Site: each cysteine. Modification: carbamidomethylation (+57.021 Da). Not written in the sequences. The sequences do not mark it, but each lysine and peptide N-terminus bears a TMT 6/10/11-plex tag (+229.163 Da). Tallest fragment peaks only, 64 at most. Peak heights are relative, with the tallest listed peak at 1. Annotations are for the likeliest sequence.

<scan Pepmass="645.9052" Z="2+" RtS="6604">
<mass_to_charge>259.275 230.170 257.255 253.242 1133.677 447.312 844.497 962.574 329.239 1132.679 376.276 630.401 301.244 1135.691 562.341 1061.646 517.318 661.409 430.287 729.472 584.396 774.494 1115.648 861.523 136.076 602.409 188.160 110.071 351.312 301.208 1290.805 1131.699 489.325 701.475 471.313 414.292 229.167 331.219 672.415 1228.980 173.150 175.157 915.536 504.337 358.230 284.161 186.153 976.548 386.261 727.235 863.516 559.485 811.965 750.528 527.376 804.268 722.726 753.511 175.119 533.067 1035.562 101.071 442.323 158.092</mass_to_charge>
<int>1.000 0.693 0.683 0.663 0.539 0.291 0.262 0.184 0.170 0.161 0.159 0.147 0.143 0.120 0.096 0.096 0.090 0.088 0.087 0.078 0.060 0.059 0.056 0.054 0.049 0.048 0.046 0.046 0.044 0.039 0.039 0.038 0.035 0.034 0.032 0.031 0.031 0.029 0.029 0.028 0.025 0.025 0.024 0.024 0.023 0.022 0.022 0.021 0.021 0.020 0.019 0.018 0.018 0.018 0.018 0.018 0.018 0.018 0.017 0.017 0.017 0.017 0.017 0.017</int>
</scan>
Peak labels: 230.170 tag ion, 301.244 a1+, 329.239 b1+, 376.276 y1+, 430.287 b2+, 447.312 y2+, 489.325 a3+, 517.318 b3+, 562.341 y3+, 602.409 a4+, 630.401 b4+, 661.409 y4+, 701.475 a5+, 729.472 b5+, 774.494 y5+, 844.497 b6+, 861.523 y6+, 915.536 b7+, 962.574 y7+, 1290.805 precursor+
Candidate sequences: {"VTSLVDAK": 0.99}
Theoretical neutral mass: 1289.7960 Da | Cleavages seen: 7 of 7 | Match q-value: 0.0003 | Organism: Mytilus galloprovincialis | Observed mass: 1289.796 Da | Order taken from the database: none

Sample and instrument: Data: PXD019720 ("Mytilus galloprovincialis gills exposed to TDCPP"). The sample was sourced from Mytilus galloprovincialis. Sample conditions: run type: fraction series; material: gills; mixed conditions: control, solvent control (acetone) and TDCPP 10 µg/L at 7 and 28 days; extract: high pH reversed-phase peptide fraction; fraction: fraction 6. Digested with trypsin. The measurements were made on LTQ Orbitrap Elite.